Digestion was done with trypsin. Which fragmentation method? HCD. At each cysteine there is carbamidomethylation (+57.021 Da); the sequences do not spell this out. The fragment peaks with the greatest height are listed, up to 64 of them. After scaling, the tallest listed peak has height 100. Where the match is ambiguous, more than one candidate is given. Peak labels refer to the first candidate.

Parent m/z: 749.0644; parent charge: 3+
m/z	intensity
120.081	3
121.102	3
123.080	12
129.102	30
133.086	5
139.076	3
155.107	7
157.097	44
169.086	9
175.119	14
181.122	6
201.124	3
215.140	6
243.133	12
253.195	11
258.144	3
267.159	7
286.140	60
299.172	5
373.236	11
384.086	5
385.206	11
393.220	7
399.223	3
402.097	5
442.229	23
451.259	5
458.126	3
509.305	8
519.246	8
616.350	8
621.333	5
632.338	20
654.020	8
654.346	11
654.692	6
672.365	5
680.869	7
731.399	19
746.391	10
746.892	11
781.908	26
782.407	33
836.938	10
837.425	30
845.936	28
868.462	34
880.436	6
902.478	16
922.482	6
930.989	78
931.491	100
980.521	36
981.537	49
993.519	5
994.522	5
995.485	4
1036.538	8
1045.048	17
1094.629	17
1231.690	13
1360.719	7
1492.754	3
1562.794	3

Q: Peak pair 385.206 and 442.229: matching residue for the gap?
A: Subtraction gives 57.023, which matches the residue mass of glycine (G) (57.021).

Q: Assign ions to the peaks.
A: 129.102 a1, 157.097 b1, 175.119 y1, 258.144 a2, 286.140 b2, 299.172 int(GIQ), 385.206 b3, 399.223 int(EVGI), 442.229 b4, 519.246 y4, 616.350 y10++, 632.338 y5, 654.020 y17+++, 680.869 y11++, 731.399 y6, 746.391 y12++, 746.892 y12++ 13C, 781.908 y13++, 782.407 y13++ 13C, 836.938 y14-H2O++, 837.425 y14-NH3++, 845.936 y14++, 868.462 y7, 902.478 y15++, 922.482 y16-NH3++, 930.989 y16++, 931.491 y16++ 13C, 980.521 y17++, 981.537 y8, 1036.538 y18-NH3++, 1045.048 y18++, 1094.629 y9, 1231.690 y10, 1360.719 y11, 1562.794 y13

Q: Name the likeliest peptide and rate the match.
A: [+43.0058]-LEVGIQAMEHLIHVLQTDR, 0.99